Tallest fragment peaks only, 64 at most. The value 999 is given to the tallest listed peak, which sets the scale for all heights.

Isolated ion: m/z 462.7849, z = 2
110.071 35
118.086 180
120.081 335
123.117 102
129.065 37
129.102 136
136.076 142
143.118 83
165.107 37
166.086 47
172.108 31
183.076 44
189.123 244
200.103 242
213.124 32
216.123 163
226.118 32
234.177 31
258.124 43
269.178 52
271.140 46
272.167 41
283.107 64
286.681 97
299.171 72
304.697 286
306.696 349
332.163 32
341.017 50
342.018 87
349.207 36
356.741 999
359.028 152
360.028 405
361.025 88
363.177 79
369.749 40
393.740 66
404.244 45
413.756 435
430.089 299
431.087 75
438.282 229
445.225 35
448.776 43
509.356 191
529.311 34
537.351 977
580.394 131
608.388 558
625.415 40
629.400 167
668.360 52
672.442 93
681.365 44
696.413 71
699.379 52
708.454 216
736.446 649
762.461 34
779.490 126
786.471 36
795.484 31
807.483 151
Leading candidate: RLPAVAQAV [secure]
Molecular formula: C41H73N13O11
Calculated mass: 923.5553 Da
Matched intensity: 42%
Bonds covered: 5 of 8
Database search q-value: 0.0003
Precursor neutral mass: 923.555 Da
Residues the ladder does not order: R1-A4
Fragment annotation: y1 at 118.086, y2 at 189.123, b4 at 438.282, b5 at 537.351, b5++ at 269.178, b6 at 608.388, b6++ at 304.697, b7 at 736.446, b8 at 807.483, b8++ at 404.244, y3-H2O at 299.171, a5 at 509.356, a6 at 580.394, a7 at 708.454, a8 at 779.490, internal-AQA at 271.140

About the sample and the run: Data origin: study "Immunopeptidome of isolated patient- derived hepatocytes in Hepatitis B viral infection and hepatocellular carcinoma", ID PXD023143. The sample was sourced from Homo sapiens. Recorded for this sample: extract: HLA-I bound peptides (immunoprecipitation). Measurement was carried out with no protease digestion. Instrument: Orbitrap Fusion Lumos (fragmentation by HCD).